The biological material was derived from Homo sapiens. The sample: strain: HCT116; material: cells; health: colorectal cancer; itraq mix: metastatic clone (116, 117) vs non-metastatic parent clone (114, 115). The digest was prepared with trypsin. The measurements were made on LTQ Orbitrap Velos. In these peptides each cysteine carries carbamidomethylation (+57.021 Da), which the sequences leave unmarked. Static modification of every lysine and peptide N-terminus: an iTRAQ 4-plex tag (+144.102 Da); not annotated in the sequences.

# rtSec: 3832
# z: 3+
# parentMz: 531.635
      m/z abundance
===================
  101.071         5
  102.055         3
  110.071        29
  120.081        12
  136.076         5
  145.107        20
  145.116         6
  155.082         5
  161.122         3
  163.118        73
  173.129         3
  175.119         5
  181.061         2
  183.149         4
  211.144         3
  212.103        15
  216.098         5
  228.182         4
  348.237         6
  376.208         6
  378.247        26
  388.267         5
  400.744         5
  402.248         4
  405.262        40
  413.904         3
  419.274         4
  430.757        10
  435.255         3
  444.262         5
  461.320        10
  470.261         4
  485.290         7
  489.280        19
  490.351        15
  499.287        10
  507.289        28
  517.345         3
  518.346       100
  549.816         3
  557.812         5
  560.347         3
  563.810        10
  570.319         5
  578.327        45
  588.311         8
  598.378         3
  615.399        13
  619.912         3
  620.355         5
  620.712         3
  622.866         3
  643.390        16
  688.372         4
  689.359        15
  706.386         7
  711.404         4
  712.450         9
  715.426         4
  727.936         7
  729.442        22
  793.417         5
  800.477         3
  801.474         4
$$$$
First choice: FLIPNASQAESK
Probability correct: 0.99
Elemental formula: C66[13C]6H117N17[15N]2O21
Monoisotopic mass: 1591.8813 Da
Share of listed intensity explained: 54%
Protein: 14-3-3 protein zeta/delta (YWHAZ, P63104)
Organism: Homo sapiens
Order taken from the database: F1-L2, S11-K12
Assigned peaks: y2 at 378.25 | y3 at 507.29 | y4 at 578.33 | y5 at 706.39 | y6 at 793.42 | b2 at 405.26 | b3 at 518.35 | b4 at 615.40 | b5 at 729.44 | b6 at 800.48 | y3-H2O at 489.28 | y5-H2O at 688.37 | y5-NH3 at 689.36 | a3 at 490.35 | internal IP-CO at 183.15 | internal IP at 211.14 | internal PN at 212.10 | internal SQ at 216.10 | immonium Q at 101.07 | immonium E at 102.06 | immonium F at 120.08 | b6+i at 801.47